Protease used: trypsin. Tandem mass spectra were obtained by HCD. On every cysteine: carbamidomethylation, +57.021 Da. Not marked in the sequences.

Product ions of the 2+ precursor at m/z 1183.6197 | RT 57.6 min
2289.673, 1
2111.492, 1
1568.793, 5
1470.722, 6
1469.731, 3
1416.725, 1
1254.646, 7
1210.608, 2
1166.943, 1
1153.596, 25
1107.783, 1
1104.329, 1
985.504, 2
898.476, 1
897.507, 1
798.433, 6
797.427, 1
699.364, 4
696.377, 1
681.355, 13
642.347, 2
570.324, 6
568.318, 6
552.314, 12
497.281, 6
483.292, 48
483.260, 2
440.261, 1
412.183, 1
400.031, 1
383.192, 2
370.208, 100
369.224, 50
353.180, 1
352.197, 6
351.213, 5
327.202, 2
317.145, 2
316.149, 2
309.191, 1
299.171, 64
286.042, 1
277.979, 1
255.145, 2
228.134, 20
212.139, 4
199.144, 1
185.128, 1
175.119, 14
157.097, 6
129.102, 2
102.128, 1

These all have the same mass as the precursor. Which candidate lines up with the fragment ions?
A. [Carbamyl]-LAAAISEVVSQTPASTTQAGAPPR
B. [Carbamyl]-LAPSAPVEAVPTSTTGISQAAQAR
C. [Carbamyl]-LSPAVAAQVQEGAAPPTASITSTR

Answer: A ([Carbamyl]-LAAAISEVVSQTPASTTQAGAPPR). How many b and y ions match? 22 for A, 4 for B and 2 for C.

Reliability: near certain, 99%
Marked peaks:
129.10	a1
157.10	b1
175.12	y1
185.13	int AI
199.14	int VV
228.13	b2
255.15	y2-NH3
299.17	b3
316.15	int SEV
317.15	int SQT
327.20	int AAAI
351.21	y3-H2O
352.20	b4-H2O
369.22	y3
370.21	b4
440.26	y4
483.29	b5
497.28	y5
552.31	b6-H2O
568.32	y6
570.32	b6
681.36	b7-H2O
696.38	y7
699.36	b7
797.43	y8
798.43	b8
897.51	b9
898.48	y9
985.50	y10
1153.60	y12
1254.65	y13
1469.73	y15
1568.79	y16